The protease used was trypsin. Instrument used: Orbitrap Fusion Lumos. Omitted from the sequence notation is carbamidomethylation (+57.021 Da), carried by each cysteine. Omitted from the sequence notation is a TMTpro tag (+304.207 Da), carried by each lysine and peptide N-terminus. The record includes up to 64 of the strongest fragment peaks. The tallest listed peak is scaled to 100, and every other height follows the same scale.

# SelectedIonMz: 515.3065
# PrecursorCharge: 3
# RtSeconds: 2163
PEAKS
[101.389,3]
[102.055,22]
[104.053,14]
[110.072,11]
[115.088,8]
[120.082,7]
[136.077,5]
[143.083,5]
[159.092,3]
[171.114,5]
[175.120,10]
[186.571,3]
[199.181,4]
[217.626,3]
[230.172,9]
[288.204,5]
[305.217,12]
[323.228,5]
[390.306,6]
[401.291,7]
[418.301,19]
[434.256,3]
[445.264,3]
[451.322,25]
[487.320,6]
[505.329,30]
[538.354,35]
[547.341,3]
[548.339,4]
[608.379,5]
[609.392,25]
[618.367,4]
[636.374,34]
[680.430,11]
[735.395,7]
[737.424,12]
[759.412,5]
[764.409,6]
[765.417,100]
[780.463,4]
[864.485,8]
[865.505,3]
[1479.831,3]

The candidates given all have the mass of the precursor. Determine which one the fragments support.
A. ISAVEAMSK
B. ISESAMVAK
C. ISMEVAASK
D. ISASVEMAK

Answer: C, ISMEVAASK. Match counts for b and y ions: 4 for A, 3 for B, 9 for C and 3 for D.

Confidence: firm
Marked peaks:
451.322,y1
538.354,y2
609.392,y3
680.430,y4
418.301,b1
505.329,b2
636.374,b3
765.417,b4
864.485,b5
487.320,b2-18
618.367,b3-18
390.306,a1
608.379,a3
737.424,a4
115.088,int(AA-28)
143.083,int(AA)
171.114,int(VA)
102.055,Imm-E
104.053,Imm-M
305.217,whole tag